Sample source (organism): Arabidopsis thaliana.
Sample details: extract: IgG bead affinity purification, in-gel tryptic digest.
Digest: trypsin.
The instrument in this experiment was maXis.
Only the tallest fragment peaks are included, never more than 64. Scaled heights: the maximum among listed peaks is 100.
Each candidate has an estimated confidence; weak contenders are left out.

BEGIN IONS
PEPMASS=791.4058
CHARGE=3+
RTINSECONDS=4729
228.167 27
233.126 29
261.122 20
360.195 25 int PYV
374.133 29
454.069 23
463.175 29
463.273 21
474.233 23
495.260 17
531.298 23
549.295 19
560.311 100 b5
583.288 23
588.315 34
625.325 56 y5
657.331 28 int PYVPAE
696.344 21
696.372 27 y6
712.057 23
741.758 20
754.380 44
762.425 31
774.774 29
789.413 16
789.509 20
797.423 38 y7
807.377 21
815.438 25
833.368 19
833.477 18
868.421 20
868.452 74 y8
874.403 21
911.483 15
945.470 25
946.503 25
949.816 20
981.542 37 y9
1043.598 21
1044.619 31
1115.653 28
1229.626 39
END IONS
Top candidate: LSPYVPAELEEYIATAYSSIR 90%
Mass error: +0.3 ppm
Protein: DNA replication licensing factor MCM7 (MCM7, P43299)
Protein positions: 564-584
Organism: Arabidopsis thaliana
Measured neutral mass: 2371.196 Da